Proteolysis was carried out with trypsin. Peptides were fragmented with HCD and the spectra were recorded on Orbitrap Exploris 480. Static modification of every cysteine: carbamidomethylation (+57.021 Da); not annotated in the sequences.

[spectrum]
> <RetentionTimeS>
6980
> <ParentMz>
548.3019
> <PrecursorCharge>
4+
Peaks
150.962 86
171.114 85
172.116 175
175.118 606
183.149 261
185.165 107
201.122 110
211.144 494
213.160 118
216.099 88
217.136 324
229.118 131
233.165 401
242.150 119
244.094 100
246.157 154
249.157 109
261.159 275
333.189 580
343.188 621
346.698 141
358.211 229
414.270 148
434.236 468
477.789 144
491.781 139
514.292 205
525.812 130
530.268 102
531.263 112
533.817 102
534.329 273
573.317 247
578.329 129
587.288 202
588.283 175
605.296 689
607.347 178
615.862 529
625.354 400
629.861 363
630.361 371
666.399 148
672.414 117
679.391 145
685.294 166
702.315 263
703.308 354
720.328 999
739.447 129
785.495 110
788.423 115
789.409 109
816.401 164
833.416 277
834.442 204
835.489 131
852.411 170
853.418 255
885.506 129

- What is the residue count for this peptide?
  The peptide is 19 residues long.

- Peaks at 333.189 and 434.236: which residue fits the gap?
  The spacing comes out at 101.047. That corresponds to threonine (T), residue mass 101.048.

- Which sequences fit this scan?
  {"RWPGKPLFLYVLDGNTSAR": "99%"}

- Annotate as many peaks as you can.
  175.12	y1
183.15	internal PL-CO
185.17	internal VL-CO
201.12	internal LD-CO
211.14	internal PL
213.16	internal VL
216.10	internal NT
229.12	internal LD
233.17	internal LF-CO
246.16	y2
261.16	internal LF
333.19	y3
343.19	b2
358.21	internal PLF
434.24	y4
491.78	b8 2+
530.27	y5-H2O
531.26	y5-NH3
587.29	y6-H2O
588.28	y6-NH3
605.30	y6
607.35	b5-H2O
625.35	b5
629.86	b10 2+
630.36	b10 2+ iso1
679.39	b11 2+
702.32	y7-H2O
703.31	y7-NH3
720.33	y7
833.42	y8
835.49	b7

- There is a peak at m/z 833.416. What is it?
  What appears at m/z 833.416 is y8, namely the last 8 residues (LDGNTSAR), charge 1+.